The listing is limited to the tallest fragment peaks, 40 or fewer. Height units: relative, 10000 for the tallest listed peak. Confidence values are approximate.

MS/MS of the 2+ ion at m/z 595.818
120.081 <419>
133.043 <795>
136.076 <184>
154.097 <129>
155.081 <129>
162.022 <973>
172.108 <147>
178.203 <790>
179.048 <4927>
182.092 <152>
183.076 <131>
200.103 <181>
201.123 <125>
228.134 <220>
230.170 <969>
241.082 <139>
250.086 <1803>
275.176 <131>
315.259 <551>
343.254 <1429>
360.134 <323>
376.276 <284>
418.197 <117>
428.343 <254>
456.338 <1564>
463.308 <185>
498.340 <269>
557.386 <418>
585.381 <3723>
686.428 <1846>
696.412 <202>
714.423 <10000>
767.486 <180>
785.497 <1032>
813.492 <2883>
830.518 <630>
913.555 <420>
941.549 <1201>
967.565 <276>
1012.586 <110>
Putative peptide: (tmt)-LLEEVQAC(cam) [almost certain]
Calculated monoisotopic mass: 1189.6216 Da
Share of listed intensity explained: 87%
Bonds covered: 7 of 7
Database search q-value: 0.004
Organism: Mus musculus
Measured neutral mass: 1189.621 Da
Order not shown by the fragments: none
Matched peaks:
179.048	y1
250.086	y2
343.254	b1
456.338	b2
585.381	b3
714.423	b4
813.492	b5
941.549	b6
1012.586	b7
360.134	y3-H2O
696.412	b4-H2O
315.259	a1
428.343	a2
557.386	a3
686.428	a4
785.497	a5
913.555	a6
172.108	int QA-CO
200.103	int QA
228.134	int VQ
133.043	immonium C(cam)
230.170	cleaved tag

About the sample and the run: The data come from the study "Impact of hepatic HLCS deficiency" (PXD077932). Sample from Mus musculus. Experimental condition: run type: fraction series; material: liver; genotype: Hlcs floxed; time: 24 h fasted; tmt mix: eGFP-injected control and iCre-injected Hlcs liver knockout; fraction: 18. Proteolysis: trypsin. The spectra come from Orbitrap Fusion Lumos, and fragmentation was by HCD.